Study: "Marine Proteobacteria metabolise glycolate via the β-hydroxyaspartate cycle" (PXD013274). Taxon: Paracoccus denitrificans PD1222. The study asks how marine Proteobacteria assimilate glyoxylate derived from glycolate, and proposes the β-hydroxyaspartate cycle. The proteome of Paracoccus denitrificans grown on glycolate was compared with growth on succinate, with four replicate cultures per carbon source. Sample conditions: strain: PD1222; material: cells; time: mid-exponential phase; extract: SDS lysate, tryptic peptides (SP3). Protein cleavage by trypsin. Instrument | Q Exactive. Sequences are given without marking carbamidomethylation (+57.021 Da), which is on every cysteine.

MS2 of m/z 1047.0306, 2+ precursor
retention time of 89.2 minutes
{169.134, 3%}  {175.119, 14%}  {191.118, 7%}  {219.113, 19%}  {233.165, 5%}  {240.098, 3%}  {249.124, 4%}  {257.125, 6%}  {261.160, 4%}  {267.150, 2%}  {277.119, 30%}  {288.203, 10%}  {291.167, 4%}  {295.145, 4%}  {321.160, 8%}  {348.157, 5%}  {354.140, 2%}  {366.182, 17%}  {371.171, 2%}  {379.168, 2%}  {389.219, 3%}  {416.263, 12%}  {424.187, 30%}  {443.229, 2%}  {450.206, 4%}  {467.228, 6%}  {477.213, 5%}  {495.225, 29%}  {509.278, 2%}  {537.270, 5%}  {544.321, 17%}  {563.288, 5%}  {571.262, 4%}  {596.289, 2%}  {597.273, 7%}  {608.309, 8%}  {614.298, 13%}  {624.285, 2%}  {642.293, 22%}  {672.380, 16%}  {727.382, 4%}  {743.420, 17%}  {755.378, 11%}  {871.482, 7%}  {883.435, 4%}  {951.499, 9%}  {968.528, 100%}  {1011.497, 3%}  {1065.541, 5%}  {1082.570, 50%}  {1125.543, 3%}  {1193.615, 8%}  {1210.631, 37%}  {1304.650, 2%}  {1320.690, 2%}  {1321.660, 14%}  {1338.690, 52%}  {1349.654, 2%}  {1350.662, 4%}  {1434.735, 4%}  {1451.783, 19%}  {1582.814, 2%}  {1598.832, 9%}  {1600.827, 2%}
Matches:
* AFFEFIQQNPQAQQQLR - 99%
Elemental formula: C95H141N27O27
Theoretical neutral mass: 2092.0490 Da
Error: -1.1 ppm
Intensity explained: 90%
Cleavages seen: 15 of 16
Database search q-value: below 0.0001
Protein match: Trigger factor (tig, A1B0F4)
Species: Paracoccus denitrificans
Precursor neutral mass: 2092.047 Da
Peak assignments:
- y1 +R, 175.119
- y2 +L, 288.203
- y3 +Q, 416.263
- y4 +Q, 544.321
- y5 +Q, 672.380
- y6 +A, 743.420
- y7 +Q, 871.482
- y8 +P, 968.528
- y9 +N, 1082.570
- y10 +Q, 1210.631
- y11 +Q, 1338.690
- y12 +I, 1451.783
- y13 +F, 1598.832
- b2 +AF, 219.113
- b3 +F, 366.182
- b4 +E, 495.225
- b5 +F, 642.293
- b6 +I, 755.378
- b7 +Q, 883.435
- b8 +Q, 1011.497
- b9 +N, 1125.543
- b11 +PQ, 1350.662
- y8-NH3, 951.499
- y9-NH3, 1065.541
- y10-NH3, 1193.615
- y11-NH3, 1321.660
- y12-NH3, 1434.735
- b4-H2O, 477.213
- b5-H2O, 624.285
- a2, 191.118
- a4, 467.228
- a5, 614.298
- a6, 727.382
- int(FI-CO), 233.165
- int(FE-CO), 249.124
- int(QQ), 257.125
- int(FI), 261.160
- int(FF-CO), 267.150
- int(FE), 277.119
- int(FF), 295.145
- int(QQN), 371.171
- int(FIQ), 389.219
- int(FFE), 424.187
- int(FEFI), 537.270